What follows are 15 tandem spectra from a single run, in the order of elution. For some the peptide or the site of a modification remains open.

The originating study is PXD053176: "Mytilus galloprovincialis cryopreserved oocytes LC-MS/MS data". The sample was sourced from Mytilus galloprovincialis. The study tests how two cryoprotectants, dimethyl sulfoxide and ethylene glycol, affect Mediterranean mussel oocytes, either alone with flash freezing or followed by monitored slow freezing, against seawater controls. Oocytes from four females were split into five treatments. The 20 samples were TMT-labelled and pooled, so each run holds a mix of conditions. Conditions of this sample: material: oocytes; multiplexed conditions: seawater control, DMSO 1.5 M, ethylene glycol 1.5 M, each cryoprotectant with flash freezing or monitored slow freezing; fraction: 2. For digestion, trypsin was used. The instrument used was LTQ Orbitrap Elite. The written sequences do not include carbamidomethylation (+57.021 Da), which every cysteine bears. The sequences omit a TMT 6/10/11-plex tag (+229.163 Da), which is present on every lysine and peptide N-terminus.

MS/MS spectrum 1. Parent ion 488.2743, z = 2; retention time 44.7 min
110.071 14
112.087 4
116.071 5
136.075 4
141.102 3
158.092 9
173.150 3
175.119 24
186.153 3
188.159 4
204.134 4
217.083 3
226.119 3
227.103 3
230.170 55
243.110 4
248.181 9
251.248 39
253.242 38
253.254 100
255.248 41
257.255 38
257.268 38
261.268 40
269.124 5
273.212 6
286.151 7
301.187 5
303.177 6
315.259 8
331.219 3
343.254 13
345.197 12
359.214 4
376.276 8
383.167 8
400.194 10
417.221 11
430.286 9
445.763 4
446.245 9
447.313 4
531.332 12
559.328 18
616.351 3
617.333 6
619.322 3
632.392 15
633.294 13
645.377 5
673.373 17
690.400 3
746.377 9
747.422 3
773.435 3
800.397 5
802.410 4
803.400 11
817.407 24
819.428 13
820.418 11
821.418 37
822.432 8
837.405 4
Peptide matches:
1. ESIGGQR 0.75
2. IDTNGAR 0.05
More than one sequence is compatible with the scan.
Precursor neutral mass: 974.534 Da
Fragment annotation for the leading candidate:
110.071 14 unassigned
112.087 4 imm. R-NH3
116.071 5 unassigned
136.075 4 unassigned
141.102 3 unassigned
158.092 9 y1-NH3
173.150 3 unassigned
175.119 24 y1
186.153 3 unassigned
188.159 4 unassigned
204.134 4 unassigned
217.083 3 unassigned
226.119 3 unassigned
227.103 3 unassigned
230.170 55 whole tag
243.110 4 unassigned
248.181 9 unassigned
251.248 39 unassigned
253.242 38 unassigned
253.254 100 unassigned
255.248 41 unassigned
257.255 38 unassigned
257.268 38 unassigned
261.268 40 unassigned
269.124 5 unassigned
273.212 6 unassigned
286.151 7 y2-NH3
301.187 5 unassigned
303.177 6 y2
315.259 8 unassigned
331.219 3 a1
343.254 13 unassigned
345.197 12 unassigned
359.214 4 b1
376.276 8 unassigned
383.167 8 unassigned
400.194 10 y4-NH3
417.221 11 y4
430.286 9 unassigned
445.763 4 unassigned
446.245 9 b2
447.313 4 unassigned
531.332 12 a3
559.328 18 b3
616.351 3 b4
617.333 6 y6
619.322 3 unassigned
632.392 15 unassigned
633.294 13 unassigned
645.377 5 a5
673.373 17 b5
690.400 3 unassigned
746.377 9 unassigned
747.422 3 unassigned
773.435 3 unassigned
800.397 5 unassigned
802.410 4 unassigned
803.400 11 unassigned
817.407 24 unassigned
819.428 13 unassigned
820.418 11 unassigned
821.418 37 unassigned
822.432 8 unassigned
837.405 4 unassigned

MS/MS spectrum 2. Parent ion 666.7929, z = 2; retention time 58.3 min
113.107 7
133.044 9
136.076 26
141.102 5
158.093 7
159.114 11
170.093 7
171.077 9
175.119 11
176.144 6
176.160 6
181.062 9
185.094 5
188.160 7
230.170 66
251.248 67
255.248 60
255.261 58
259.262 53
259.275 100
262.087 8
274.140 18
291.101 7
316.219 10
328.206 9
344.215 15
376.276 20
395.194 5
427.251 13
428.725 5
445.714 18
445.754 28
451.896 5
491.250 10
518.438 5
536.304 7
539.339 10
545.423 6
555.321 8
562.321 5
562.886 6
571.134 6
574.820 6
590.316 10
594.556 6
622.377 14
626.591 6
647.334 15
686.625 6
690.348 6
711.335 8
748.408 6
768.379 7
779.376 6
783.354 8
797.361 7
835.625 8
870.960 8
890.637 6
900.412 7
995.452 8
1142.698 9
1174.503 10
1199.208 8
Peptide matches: not identified
Precursor neutral mass: 1331.571 Da

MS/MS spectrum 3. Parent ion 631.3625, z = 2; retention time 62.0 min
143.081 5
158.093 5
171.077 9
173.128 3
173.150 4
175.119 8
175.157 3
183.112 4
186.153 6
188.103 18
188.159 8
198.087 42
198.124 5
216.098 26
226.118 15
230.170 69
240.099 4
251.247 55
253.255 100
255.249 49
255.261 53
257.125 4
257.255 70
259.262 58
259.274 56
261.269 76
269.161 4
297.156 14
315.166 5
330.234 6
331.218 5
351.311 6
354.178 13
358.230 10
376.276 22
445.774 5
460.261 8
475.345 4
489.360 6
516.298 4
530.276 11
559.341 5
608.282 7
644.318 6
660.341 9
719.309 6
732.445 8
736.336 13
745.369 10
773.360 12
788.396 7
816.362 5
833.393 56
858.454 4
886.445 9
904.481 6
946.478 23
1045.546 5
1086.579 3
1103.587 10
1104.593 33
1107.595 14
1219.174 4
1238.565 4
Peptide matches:
1. QGDNEIK 0.65
Precursor neutral mass: 1260.710 Da
Fragment annotation:
143.081 5 unassigned
158.093 5 unassigned
171.077 9 unassigned
173.128 3 unassigned
173.150 4 unassigned
175.119 8 unassigned
175.157 3 unassigned
183.112 4 unassigned
186.153 6 unassigned
188.103 18 unassigned
188.159 8 unassigned
198.087 42 unassigned
198.124 5 unassigned
216.098 26 unassigned
226.118 15 unassigned
230.170 69 whole tag
240.099 4 unassigned
251.247 55 unassigned
253.255 100 unassigned
255.249 49 unassigned
255.261 53 unassigned
257.125 4 unassigned
257.255 70 unassigned
259.262 58 unassigned
259.274 56 unassigned
261.269 76 unassigned
269.161 4 unassigned
297.156 14 unassigned
315.166 5 unassigned
330.234 6 a1
331.218 5 unassigned
351.311 6 unassigned
354.178 13 unassigned
358.230 10 b1
376.276 22 y1
445.774 5 unassigned
460.261 8 unassigned
475.345 4 unassigned
489.360 6 y2
516.298 4 unassigned
530.276 11 b3
559.341 5 unassigned
608.282 7 unassigned
644.318 6 b4
660.341 9 unassigned
719.309 6 unassigned
732.445 8 y4
736.336 13 unassigned
745.369 10 a5
773.360 12 b5
788.396 7 unassigned
816.362 5 unassigned
833.393 56 unassigned
858.454 4 a6
886.445 9 b6
904.481 6 unassigned
946.478 23 unassigned
1045.546 5 unassigned
1086.579 3 unassigned
1103.587 10 unassigned
1104.593 33 unassigned
1107.595 14 unassigned
1219.174 4 unassigned
1238.565 4 unassigned

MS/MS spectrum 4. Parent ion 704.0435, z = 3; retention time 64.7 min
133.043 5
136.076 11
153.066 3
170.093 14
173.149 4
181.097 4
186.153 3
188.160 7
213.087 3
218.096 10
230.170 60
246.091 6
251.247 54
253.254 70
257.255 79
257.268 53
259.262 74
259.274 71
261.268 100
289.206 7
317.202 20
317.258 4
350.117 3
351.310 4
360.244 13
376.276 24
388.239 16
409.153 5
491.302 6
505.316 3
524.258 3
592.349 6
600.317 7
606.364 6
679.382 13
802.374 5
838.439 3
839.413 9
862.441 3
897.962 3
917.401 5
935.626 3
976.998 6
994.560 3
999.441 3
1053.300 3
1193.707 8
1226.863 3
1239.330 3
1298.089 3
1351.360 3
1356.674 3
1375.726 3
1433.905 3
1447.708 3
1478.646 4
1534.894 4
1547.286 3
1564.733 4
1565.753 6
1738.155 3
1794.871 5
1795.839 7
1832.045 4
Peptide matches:
1. SAPDSDDTEKTEK 0.90
Modified residues: only the fixed ones | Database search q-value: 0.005 | Protein: 5'-3' exoribonuclease (MGAL_10B029655, A0A8B6HRC5) | Residues: 484-496 | Precursor neutral mass: 2109.109 Da
Fragment annotation:
133.043 5 unassigned
136.076 11 unassigned
153.066 3 unassigned
170.093 14 unassigned
173.149 4 unassigned
181.097 4 unassigned
186.153 3 unassigned
188.160 7 unassigned
213.087 3 unassigned
218.096 10 unassigned
230.170 60 whole tag
246.091 6 unassigned
251.247 54 unassigned
253.254 70 unassigned
257.255 79 unassigned
257.268 53 unassigned
259.262 74 unassigned
259.274 71 unassigned
261.268 100 unassigned
289.206 7 a1
317.202 20 b1
317.258 4 unassigned
350.117 3 unassigned
351.310 4 unassigned
360.244 13 a2
376.276 24 y1
388.239 16 b2
409.153 5 unassigned
491.302 6 unassigned
505.316 3 y2
524.258 3 unassigned
592.349 6 unassigned
600.317 7 b4
606.364 6 y3
679.382 13 unassigned
802.374 5 b6
838.439 3 unassigned
839.413 9 unassigned
862.441 3 unassigned
897.962 3 unassigned
917.401 5 b7
935.626 3 unassigned
976.998 6 unassigned
994.560 3 unassigned
999.441 3 unassigned
1053.300 3 unassigned
1193.707 8 y6
1226.863 3 unassigned
1239.330 3 unassigned
1298.089 3 unassigned
1351.360 3 unassigned
1356.674 3 unassigned
1375.726 3 unassigned
1433.905 3 unassigned
1447.708 3 unassigned
1478.646 4 unassigned
1534.894 4 unassigned
1547.286 3 unassigned
1564.733 4 unassigned
1565.753 6 unassigned
1738.155 3 unassigned
1794.871 5 unassigned
1795.839 7 unassigned
1832.045 4 unassigned

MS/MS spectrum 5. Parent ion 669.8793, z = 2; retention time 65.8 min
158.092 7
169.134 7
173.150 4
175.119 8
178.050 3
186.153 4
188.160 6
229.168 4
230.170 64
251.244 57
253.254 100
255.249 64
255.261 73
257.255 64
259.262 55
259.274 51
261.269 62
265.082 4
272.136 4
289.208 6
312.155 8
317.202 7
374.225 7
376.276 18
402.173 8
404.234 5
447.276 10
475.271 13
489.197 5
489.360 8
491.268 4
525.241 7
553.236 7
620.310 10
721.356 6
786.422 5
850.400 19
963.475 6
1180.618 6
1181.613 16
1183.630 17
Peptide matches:
1. SSSETEIK 0.90
Modified residues: only the fixed ones | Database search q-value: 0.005 | Protein: DNA (cytosine-5)-methyltransferase (MGAL_10B039860, A0A8B6DX85) | Residues: 262-269 | Precursor neutral mass: 1337.744 Da
Fragment annotation:
158.092 7 unassigned
169.134 7 unassigned
173.150 4 unassigned
175.119 8 unassigned
178.050 3 unassigned
186.153 4 unassigned
188.160 6 unassigned
229.168 4 unassigned
230.170 64 whole tag
251.244 57 unassigned
253.254 100 unassigned
255.249 64 unassigned
255.261 73 unassigned
257.255 64 unassigned
259.262 55 unassigned
259.274 51 unassigned
261.269 62 unassigned
265.082 4 unassigned
272.136 4 unassigned
289.208 6 a1
312.155 8 unassigned
317.202 7 b1
374.225 7 unassigned
376.276 18 y1
402.173 8 unassigned
404.234 5 b2
447.276 10 unassigned
475.271 13 unassigned
489.197 5 unassigned
489.360 8 y2
491.268 4 b3
525.241 7 unassigned
553.236 7 unassigned
620.310 10 b4
721.356 6 b5
786.422 5 unassigned
850.400 19 b6
963.475 6 unassigned
1180.618 6 unassigned
1181.613 16 unassigned
1183.630 17 unassigned

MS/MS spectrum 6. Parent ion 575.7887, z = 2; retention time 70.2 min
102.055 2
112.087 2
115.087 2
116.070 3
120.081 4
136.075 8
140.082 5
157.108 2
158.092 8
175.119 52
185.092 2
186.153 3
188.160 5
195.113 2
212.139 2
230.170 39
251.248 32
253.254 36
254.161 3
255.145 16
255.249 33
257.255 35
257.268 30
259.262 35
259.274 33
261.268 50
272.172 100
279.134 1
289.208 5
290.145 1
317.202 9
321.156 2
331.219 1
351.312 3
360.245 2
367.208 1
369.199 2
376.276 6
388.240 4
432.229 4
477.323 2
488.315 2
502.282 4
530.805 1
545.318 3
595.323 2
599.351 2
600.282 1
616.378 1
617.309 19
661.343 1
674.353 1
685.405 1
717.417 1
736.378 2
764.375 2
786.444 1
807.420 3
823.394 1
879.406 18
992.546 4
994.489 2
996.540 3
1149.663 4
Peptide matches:
1. SANDFDPR 0.90
Modified residues: only the fixed ones | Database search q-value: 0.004 | Protein: Uncharacterized protein (MGAL_10B092341B, A0A8B6GRI6) | Residues: 19-26 | Precursor neutral mass: 1149.563 Da
Fragment annotation:
102.055 2 unassigned
112.087 2 imm. R-NH3
115.087 2 unassigned
116.070 3 unassigned
120.081 4 imm. F
136.075 8 unassigned
140.082 5 unassigned
157.108 2 y1-H2O
158.092 8 y1-NH3
175.119 52 y1
185.092 2 unassigned
186.153 3 unassigned
188.160 5 unassigned
195.113 2 unassigned
212.139 2 unassigned
230.170 39 whole tag
251.248 32 unassigned
253.254 36 unassigned
254.161 3 y2-H2O
255.145 16 y2-NH3
255.249 33 unassigned
257.255 35 unassigned
257.268 30 unassigned
259.262 35 unassigned
259.274 33 unassigned
261.268 50 unassigned
272.172 100 y2
279.134 1 unassigned
289.208 5 a1
290.145 1 unassigned
317.202 9 b1
321.156 2 unassigned
331.219 1 unassigned
351.312 3 unassigned
360.245 2 a2
367.208 1 unassigned
369.199 2 unassigned
376.276 6 unassigned
388.240 4 b2
432.229 4 unassigned
477.323 2 unassigned
488.315 2 unassigned
502.282 4 b3
530.805 1 unassigned
545.318 3 unassigned
595.323 2 unassigned
599.351 2 unassigned
600.282 1 b4-NH3
616.378 1 unassigned
617.309 19 b4
661.343 1 unassigned
674.353 1 unassigned
685.405 1 unassigned
717.417 1 unassigned
736.378 2 a5
764.375 2 b5
786.444 1 unassigned
807.420 3 unassigned
823.394 1 unassigned
879.406 18 b6
992.546 4 unassigned
994.489 2 unassigned
996.540 3 unassigned
1149.663 4 unassigned

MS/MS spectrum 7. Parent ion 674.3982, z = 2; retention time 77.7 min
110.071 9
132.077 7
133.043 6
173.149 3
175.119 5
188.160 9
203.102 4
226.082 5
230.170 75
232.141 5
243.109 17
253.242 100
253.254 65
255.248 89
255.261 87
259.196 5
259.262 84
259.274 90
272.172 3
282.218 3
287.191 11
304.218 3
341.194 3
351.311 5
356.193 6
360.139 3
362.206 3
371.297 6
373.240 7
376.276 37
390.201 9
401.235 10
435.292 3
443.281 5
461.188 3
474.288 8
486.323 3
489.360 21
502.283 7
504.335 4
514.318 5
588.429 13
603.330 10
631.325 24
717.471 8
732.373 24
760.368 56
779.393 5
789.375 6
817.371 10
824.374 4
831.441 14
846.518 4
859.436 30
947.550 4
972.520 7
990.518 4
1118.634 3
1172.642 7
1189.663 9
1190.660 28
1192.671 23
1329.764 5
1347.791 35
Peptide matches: unidentified
Precursor neutral mass: 1346.782 Da

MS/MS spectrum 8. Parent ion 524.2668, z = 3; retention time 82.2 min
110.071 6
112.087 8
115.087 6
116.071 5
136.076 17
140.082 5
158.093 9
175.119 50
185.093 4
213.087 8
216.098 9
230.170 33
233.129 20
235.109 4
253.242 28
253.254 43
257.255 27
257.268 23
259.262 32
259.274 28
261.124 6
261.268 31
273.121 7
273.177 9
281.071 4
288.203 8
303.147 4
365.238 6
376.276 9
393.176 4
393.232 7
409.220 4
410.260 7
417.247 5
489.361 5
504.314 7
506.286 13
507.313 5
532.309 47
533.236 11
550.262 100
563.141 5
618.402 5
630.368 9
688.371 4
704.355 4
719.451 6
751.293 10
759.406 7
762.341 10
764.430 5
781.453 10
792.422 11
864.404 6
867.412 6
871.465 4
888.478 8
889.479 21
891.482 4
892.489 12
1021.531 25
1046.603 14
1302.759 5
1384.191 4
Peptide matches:
1. YRPYPDPYDR 0.65
Precursor neutral mass: 1569.779 Da
Fragment annotation:
110.071 6 unassigned
112.087 8 imm. R-NH3
115.087 6 unassigned
116.071 5 unassigned
136.076 17 imm. Y
140.082 5 unassigned
158.093 9 y1-NH3
175.119 50 y1
185.093 4 unassigned
213.087 8 unassigned
216.098 9 unassigned
230.170 33 whole tag
233.129 20 unassigned
235.109 4 unassigned
253.242 28 unassigned
253.254 43 unassigned
257.255 27 unassigned
257.268 23 unassigned
259.262 32 unassigned
259.274 28 unassigned
261.124 6 unassigned
261.268 31 unassigned
273.121 7 y2-NH3
273.177 9 unassigned
281.071 4 unassigned
288.203 8 unassigned
303.147 4 unassigned
365.238 6 a1
376.276 9 unassigned
393.176 4 unassigned
393.232 7 b1
409.220 4 unassigned
410.260 7 unassigned
417.247 5 unassigned
489.361 5 unassigned
504.314 7 unassigned
506.286 13 unassigned
507.313 5 unassigned
532.309 47 b2-NH3
533.236 11 y4-NH3
550.262 100 y4
563.141 5 unassigned
618.402 5 unassigned
630.368 9 unassigned
688.371 4 unassigned
704.355 4 unassigned
719.451 6 unassigned
751.293 10 unassigned
759.406 7 unassigned
762.341 10 y6
764.430 5 unassigned
781.453 10 unassigned
792.422 11 b4-NH3
864.404 6 unassigned
867.412 6 unassigned
871.465 4 unassigned
888.478 8 unassigned
889.479 21 b5-NH3
891.482 4 unassigned
892.489 12 unassigned
1021.531 25 b6
1046.603 14 unassigned
1302.759 5 unassigned
1384.191 4 unassigned

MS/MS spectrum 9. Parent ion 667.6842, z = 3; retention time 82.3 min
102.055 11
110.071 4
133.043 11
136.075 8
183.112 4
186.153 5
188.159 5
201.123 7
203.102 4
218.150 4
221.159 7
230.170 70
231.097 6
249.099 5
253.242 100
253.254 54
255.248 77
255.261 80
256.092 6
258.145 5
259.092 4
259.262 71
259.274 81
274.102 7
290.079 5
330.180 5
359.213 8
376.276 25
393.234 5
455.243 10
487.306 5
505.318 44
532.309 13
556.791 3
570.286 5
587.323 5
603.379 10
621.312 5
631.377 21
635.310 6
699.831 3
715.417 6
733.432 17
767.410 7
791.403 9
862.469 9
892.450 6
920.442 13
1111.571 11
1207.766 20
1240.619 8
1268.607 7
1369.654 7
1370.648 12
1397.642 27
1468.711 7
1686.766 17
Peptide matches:
1. YRVCETTEEVEK 0.95
Modified residues: only the fixed ones | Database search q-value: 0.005 | Protein: Succinate--CoA ligase [ADP-forming] subunit beta, mitochondrial (MGAL_10B061959, A0A8B6DSZ3) | Residues: 79-90 | Precursor neutral mass: 2000.031 Da
Fragment annotation:
102.055 11 imm. E
110.071 4 unassigned
133.043 11 imm. C(cam)
136.075 8 imm. Y
183.112 4 unassigned
186.153 5 unassigned
188.159 5 unassigned
201.123 7 unassigned
203.102 4 unassigned
218.150 4 unassigned
221.159 7 unassigned
230.170 70 whole tag
231.097 6 unassigned
249.099 5 unassigned
253.242 100 unassigned
253.254 54 unassigned
255.248 77 unassigned
255.261 80 unassigned
256.092 6 unassigned
258.145 5 unassigned
259.092 4 unassigned
259.262 71 unassigned
259.274 81 unassigned
274.102 7 unassigned
290.079 5 unassigned
330.180 5 unassigned
359.213 8 unassigned
376.276 25 y1
393.234 5 b1
455.243 10 unassigned
487.306 5 y2-H2O
505.318 44 y2
532.309 13 b2-NH3
556.791 3 unassigned
570.286 5 b7++
587.323 5 unassigned
603.379 10 unassigned
621.312 5 unassigned
631.377 21 b3-NH3
635.310 6 unassigned
699.831 3 unassigned
715.417 6 y4-H2O
733.432 17 y4
767.410 7 unassigned
791.403 9 b4-NH3
862.469 9 y5
892.450 6 unassigned
920.442 13 b5-NH3
1111.571 11 unassigned
1207.766 20 unassigned
1240.619 8 a8
1268.607 7 b8
1369.654 7 a9
1370.648 12 unassigned
1397.642 27 b9
1468.711 7 unassigned
1686.766 17 unassigned

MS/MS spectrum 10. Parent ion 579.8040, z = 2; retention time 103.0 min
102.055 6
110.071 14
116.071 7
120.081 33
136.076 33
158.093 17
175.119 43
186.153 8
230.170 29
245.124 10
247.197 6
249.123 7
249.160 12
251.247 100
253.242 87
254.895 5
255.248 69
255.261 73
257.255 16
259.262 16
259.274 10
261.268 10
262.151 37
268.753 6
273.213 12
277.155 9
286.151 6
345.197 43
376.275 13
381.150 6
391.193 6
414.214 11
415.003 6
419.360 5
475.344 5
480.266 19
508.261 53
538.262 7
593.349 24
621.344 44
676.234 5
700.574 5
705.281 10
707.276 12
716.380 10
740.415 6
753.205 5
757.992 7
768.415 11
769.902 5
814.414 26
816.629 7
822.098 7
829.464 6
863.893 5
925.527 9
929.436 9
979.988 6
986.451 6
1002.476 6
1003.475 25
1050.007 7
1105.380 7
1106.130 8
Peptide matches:
1. YDIFESR 0.45
2. DYIFESR 0.15
The peaks leave doubt about the order of one residue pair.
Precursor neutral mass: 1157.593 Da
Fragment annotation for the leading candidate:
102.055 6 imm. E
110.071 14 unassigned
116.071 7 unassigned
120.081 33 imm. F
136.076 33 imm. Y
158.093 17 y1-NH3
175.119 43 y1
186.153 8 unassigned
230.170 29 whole tag
245.124 10 y2-NH3
247.197 6 unassigned
249.123 7 unassigned
249.160 12 unassigned
251.247 100 unassigned
253.242 87 unassigned
254.895 5 unassigned
255.248 69 unassigned
255.261 73 unassigned
257.255 16 unassigned
259.262 16 unassigned
259.274 10 unassigned
261.268 10 unassigned
262.151 37 y2
268.753 6 unassigned
273.213 12 unassigned
277.155 9 unassigned
286.151 6 unassigned
345.197 43 unassigned
376.275 13 unassigned
381.150 6 unassigned
391.193 6 y3
414.214 11 unassigned
415.003 6 unassigned
419.360 5 unassigned
475.344 5 unassigned
480.266 19 a2
508.261 53 b2
538.262 7 y4
593.349 24 a3
621.344 44 b3
676.234 5 unassigned
700.574 5 unassigned
705.281 10 unassigned
707.276 12 unassigned
716.380 10 unassigned
740.415 6 a4
753.205 5 unassigned
757.992 7 unassigned
768.415 11 b4
769.902 5 unassigned
814.414 26 unassigned
816.629 7 unassigned
822.098 7 unassigned
829.464 6 unassigned
863.893 5 unassigned
925.527 9 unassigned
929.436 9 unassigned
979.988 6 unassigned
986.451 6 unassigned
1002.476 6 unassigned
1003.475 25 unassigned
1050.007 7 unassigned
1105.380 7 unassigned
1106.130 8 unassigned

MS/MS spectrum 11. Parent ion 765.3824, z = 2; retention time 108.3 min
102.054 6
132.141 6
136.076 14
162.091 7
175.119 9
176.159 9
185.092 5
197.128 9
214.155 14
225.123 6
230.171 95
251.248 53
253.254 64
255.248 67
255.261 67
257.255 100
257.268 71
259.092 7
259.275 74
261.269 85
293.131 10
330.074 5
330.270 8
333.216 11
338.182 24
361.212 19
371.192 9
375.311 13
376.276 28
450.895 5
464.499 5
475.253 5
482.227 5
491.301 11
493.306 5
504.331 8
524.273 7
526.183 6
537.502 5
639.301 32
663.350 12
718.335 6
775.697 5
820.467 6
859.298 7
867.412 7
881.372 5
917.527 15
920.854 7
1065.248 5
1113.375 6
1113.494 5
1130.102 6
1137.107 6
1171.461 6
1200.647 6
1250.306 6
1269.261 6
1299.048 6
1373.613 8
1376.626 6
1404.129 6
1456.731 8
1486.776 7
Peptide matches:
1. MYDLDGDDK 0.75
Precursor neutral mass: 1528.750 Da
Fragment annotation:
102.054 6 unassigned
132.141 6 unassigned
136.076 14 imm. Y
162.091 7 unassigned
175.119 9 unassigned
176.159 9 unassigned
185.092 5 unassigned
197.128 9 unassigned
214.155 14 unassigned
225.123 6 unassigned
230.171 95 whole tag
251.248 53 unassigned
253.254 64 unassigned
255.248 67 unassigned
255.261 67 unassigned
257.255 100 unassigned
257.268 71 unassigned
259.092 7 unassigned
259.275 74 unassigned
261.269 85 unassigned
293.131 10 unassigned
330.074 5 unassigned
330.270 8 unassigned
333.216 11 a1
338.182 24 unassigned
361.212 19 b1
371.192 9 unassigned
375.311 13 unassigned
376.276 28 y1
450.895 5 unassigned
464.499 5 unassigned
475.253 5 unassigned
482.227 5 unassigned
491.301 11 y2
493.306 5 unassigned
504.331 8 unassigned
524.273 7 b2
526.183 6 unassigned
537.502 5 unassigned
639.301 32 b3
663.350 12 y4
718.335 6 unassigned
775.697 5 unassigned
820.467 6 unassigned
859.298 7 unassigned
867.412 7 b5
881.372 5 unassigned
917.527 15 unassigned
920.854 7 unassigned
1065.248 5 unassigned
1113.375 6 unassigned
1113.494 5 unassigned
1130.102 6 unassigned
1137.107 6 unassigned
1171.461 6 unassigned
1200.647 6 unassigned
1250.306 6 unassigned
1269.261 6 unassigned
1299.048 6 unassigned
1373.613 8 unassigned
1376.626 6 unassigned
1404.129 6 unassigned
1456.731 8 unassigned
1486.776 7 unassigned

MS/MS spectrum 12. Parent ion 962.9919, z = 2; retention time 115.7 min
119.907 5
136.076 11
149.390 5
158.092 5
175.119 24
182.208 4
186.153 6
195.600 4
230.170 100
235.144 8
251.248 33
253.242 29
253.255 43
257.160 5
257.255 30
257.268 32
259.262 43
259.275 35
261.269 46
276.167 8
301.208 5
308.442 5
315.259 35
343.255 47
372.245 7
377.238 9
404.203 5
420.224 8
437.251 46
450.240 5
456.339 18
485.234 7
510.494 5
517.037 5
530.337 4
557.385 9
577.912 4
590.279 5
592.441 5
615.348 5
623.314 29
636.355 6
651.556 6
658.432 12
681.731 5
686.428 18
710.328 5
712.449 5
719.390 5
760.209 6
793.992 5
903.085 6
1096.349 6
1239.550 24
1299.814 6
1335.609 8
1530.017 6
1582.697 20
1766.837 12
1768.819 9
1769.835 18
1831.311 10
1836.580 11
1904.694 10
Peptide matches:
1. LLTEPTESSDADYVR 0.85
Modified residues: only the fixed ones | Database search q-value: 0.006 | Protein: DNA polymerase delta subunit 2 (MGAL_10B021294, A0A8B6C0H5) | Residues: 15-29 | Precursor neutral mass: 1923.969 Da
Fragment annotation:
119.907 5 unassigned
136.076 11 imm. Y
149.390 5 unassigned
158.092 5 y1-NH3
175.119 24 y1
182.208 4 unassigned
186.153 6 unassigned
195.600 4 unassigned
230.170 100 whole tag
235.144 8 unassigned
251.248 33 unassigned
253.242 29 unassigned
253.255 43 unassigned
257.160 5 y2-NH3
257.255 30 unassigned
257.268 32 unassigned
259.262 43 unassigned
259.275 35 unassigned
261.269 46 unassigned
276.167 8 unassigned
301.208 5 unassigned
308.442 5 unassigned
315.259 35 a1
343.255 47 b1
372.245 7 unassigned
377.238 9 unassigned
404.203 5 unassigned
420.224 8 y3-NH3
437.251 46 y3
450.240 5 unassigned
456.339 18 b2
485.234 7 unassigned
510.494 5 unassigned
517.037 5 unassigned
530.337 4 unassigned
557.385 9 b3
577.912 4 unassigned
590.279 5 unassigned
592.441 5 unassigned
615.348 5 unassigned
623.314 29 y5
636.355 6 unassigned
651.556 6 unassigned
658.432 12 a4
681.731 5 unassigned
686.428 18 b4
710.328 5 unassigned
712.449 5 unassigned
719.390 5 unassigned
760.209 6 unassigned
793.992 5 unassigned
903.085 6 unassigned
1096.349 6 unassigned
1239.550 24 y11
1299.814 6 unassigned
1335.609 8 unassigned
1530.017 6 unassigned
1582.697 20 unassigned
1766.837 12 unassigned
1768.819 9 unassigned
1769.835 18 unassigned
1831.311 10 unassigned
1836.580 11 unassigned
1904.694 10 unassigned

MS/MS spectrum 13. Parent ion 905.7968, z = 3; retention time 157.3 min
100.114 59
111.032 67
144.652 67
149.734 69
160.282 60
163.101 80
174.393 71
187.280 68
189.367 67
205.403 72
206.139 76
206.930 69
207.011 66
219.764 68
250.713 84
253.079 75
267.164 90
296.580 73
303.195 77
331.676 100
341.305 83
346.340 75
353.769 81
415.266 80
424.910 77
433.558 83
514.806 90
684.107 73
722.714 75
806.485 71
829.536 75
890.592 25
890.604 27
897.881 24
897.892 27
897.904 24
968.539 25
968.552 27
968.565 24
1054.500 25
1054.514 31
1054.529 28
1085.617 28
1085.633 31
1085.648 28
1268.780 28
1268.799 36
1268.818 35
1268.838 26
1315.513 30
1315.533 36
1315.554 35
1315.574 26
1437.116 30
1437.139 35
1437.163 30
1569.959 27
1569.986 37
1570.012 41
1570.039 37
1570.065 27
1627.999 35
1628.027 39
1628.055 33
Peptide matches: unidentified
Precursor neutral mass: 2714.369 Da

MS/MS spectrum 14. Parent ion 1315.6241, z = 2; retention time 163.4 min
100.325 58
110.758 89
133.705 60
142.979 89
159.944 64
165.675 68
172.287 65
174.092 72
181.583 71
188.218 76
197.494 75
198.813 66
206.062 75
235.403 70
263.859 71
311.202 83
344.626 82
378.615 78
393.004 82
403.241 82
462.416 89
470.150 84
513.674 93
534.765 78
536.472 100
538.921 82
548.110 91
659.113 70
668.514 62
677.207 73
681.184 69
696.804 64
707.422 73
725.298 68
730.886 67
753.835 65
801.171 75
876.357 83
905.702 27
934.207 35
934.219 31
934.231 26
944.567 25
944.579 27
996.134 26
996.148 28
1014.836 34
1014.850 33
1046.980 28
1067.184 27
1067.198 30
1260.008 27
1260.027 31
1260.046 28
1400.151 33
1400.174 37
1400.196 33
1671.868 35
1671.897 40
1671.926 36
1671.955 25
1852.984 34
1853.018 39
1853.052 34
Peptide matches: none found
Precursor neutral mass: 2629.234 Da

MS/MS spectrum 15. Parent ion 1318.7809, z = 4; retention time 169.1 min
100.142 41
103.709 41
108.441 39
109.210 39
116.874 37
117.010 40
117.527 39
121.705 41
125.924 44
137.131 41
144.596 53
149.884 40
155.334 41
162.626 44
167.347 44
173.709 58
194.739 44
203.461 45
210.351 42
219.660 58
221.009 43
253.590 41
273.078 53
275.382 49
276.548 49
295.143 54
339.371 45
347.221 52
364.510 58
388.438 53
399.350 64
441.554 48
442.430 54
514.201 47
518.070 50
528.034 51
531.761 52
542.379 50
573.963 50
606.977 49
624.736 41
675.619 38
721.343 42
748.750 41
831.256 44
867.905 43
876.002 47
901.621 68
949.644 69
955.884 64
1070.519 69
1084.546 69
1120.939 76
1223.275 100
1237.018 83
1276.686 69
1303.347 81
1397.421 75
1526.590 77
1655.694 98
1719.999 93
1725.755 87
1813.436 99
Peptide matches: none found
Precursor neutral mass: 5271.094 Da